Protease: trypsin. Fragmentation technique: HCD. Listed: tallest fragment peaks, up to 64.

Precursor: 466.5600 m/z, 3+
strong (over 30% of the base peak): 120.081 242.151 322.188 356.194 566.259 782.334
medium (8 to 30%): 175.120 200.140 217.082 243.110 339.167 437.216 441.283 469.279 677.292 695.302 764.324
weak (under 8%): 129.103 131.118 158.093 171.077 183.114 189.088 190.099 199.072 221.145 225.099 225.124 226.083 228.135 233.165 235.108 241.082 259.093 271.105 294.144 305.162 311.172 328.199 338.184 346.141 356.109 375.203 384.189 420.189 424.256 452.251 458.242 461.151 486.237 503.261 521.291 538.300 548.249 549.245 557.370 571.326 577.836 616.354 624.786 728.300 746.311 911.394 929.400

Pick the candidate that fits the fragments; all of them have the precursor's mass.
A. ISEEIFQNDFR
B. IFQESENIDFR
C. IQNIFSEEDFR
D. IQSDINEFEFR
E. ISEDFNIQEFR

C, sequence IQNIFSEEDFR. Looking at matched b and y ions, we get 3 for A, 3 for B, 10 for C, 3 for D and 2 for E.

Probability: 99%
Annotated peaks: 120.081 [immonium F] | 322.188 [y2] | 356.194 [b3] | 782.334 [y6] | 566.259 [y4] | 242.151 [b2] | 469.279 [b4] | 695.302 [y5] | 437.216 [y3] | 441.283 [a4] | 175.120 [y1] | 200.140 [internal NI-CO] | 764.324 [y6-H2O] | 677.292 [y5-H2O] | 243.110 [internal QN] | 217.082 [internal SE] | 339.167 [b3-NH3] | 548.249 [y4-H2O] | 189.088 [internal SE-CO] | 305.162 [y2-NH3] | 911.394 [y7-H2O] | 228.135 [internal NI] | 199.072 [internal SE-H2O] | 225.124 [b2-NH3] | 235.108 [internal FS] | 929.400 [y7] | 241.082 [internal EE-H2O] | 158.093 [y1-NH3] | 503.261 [internal QNIF] | 375.203 [internal NIF] | 338.184 [b3-H2O] | 259.093 [internal EE] | 420.189 [y3-NH3] | 452.251 [b4-NH3] | 328.199 [a3] | 461.151 [internal SEED]